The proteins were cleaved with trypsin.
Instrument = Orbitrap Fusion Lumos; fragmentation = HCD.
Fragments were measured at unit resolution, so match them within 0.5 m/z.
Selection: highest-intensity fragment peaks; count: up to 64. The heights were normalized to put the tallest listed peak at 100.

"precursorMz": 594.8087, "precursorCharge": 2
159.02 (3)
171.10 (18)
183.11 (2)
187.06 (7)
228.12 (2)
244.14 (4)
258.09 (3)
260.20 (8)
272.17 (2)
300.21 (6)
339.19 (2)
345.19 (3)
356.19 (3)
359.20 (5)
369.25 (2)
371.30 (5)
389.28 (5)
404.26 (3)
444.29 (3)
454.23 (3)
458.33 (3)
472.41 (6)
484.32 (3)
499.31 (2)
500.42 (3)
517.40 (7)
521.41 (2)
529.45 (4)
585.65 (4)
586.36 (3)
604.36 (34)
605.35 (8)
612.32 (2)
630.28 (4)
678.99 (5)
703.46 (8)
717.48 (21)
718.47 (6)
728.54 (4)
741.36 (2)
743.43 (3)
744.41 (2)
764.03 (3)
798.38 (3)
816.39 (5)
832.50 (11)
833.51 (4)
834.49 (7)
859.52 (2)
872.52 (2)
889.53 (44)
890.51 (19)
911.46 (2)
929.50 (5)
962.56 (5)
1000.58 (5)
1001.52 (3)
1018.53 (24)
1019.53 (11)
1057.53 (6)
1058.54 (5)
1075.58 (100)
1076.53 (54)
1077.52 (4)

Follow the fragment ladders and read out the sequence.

For the precursor at m/z 594.8087 in charge state 2+, the neutral mass is 1187.603 Da.

Start at 19.018 (water plus a proton) and follow the y series from the C-terminus:
y2 260.20: +241.18 = possibly K/Q + L/I (order not shown)
y3 389.28: +129.08 = E
y4 517.40: +128.12 = K/Q
y5 604.36: +86.96 = S
y6 717.48: +113.12 = L/I
y7 832.50: +115.02 = D
y8 889.53: +57.03 = G
y9 1018.53: +129.00 = E
y10 1075.58: +57.05 = G
Remainder from the last y ion to MH+: 113.03 = L/I

b ions, from the N-terminus, starting at a proton (1.007):
b2 171.10: +170.09 = possibly A + V, or G + L/I (order not shown)
b3 300.21: +129.11 = E
b? 929.50: +629.29 = a stretch that the mass alone does not identify
Remainder from the last b ion to MH+ minus water: 241.10 = possibly K/Q + L/I (order not shown)

These singly charged ions give only part of the sequence: LGEGDLS(K/Q)E{241.18}. Leu and Ile weigh the same, so both are written L.

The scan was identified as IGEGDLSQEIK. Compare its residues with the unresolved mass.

IK weighs 241.179, for the gap of 241.18.
The peptide's calculated mass is 1187.603 Da.

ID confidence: firm
Fragment annotation:
171.10,b2+
260.20,y2+
272.17,a3+
300.21,b3+
339.19,b4-H2O+
371.30,y3-H2O+
389.28,y3+
444.29,a5+
454.23,b5-H2O+
499.31,y4-H2O+
517.40,y4+
604.36,y5+
605.35,y5+ 13C
717.48,y6+
718.47,y6+ 13C
832.50,y7+
833.51,y7+ 13C
872.52,y8-NH3+
889.53,y8+
890.51,y8+ 13C
911.46,b9-H2O+
929.50,b9+
1000.58,y9-H2O+
1018.53,y9+
1019.53,y9+ 13C
1057.53,y10-H2O+
1075.58,y10+
1076.53,y10+ 13C